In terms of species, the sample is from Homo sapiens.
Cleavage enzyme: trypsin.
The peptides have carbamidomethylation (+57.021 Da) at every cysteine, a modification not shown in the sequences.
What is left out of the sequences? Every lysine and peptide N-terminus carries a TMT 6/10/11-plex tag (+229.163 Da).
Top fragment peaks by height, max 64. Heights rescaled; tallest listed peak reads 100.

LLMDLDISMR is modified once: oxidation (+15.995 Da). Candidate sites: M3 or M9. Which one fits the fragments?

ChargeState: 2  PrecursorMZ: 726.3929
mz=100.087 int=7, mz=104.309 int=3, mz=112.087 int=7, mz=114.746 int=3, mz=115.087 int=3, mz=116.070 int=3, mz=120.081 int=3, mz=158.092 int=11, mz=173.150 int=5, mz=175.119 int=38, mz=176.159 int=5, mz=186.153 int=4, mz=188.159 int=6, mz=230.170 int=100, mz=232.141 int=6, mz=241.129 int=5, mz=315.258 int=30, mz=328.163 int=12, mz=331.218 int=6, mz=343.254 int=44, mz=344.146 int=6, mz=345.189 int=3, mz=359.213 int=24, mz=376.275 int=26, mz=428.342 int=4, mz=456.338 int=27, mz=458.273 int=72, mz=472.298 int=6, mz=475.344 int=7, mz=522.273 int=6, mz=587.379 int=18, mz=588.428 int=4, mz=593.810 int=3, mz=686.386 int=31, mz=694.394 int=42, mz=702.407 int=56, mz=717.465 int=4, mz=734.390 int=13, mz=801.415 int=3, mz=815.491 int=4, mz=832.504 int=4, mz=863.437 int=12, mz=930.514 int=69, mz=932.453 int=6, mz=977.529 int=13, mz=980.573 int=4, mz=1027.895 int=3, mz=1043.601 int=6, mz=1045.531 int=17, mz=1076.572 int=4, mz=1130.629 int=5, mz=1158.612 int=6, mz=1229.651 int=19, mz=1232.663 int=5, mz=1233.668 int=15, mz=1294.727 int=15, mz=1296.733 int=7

The residue carrying it is M9: LLMDLDISM[Oxidation]R. Take b3 at 587.379, b4 at 702.407 and b6 at 930.514: this evidence fits M9 and not M3.

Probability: 99%
Peak annotations: imm R-NH3 at 112.087 | y1-NH3 at 158.092 | y1 at 175.119 | tag ion at 230.170 | a1 at 315.258 | b1 at 343.254 | internal DLD at 344.146 | y3-CH4SO at 345.189 | a2 at 428.342 | b2 at 456.338 | y4-CH4SO at 458.273 | y4 at 522.273 | b3 at 587.379 | y6-CH4SO at 686.386 | prec-CH4SO²⁺ at 694.394 | b4 at 702.407 | y7-CH4SO at 801.415 | b5 at 815.491 | b6 at 930.514 | y8-CH4SO at 932.453 | b7 at 1043.601 | y9-CH4SO at 1045.531 | b8 at 1130.629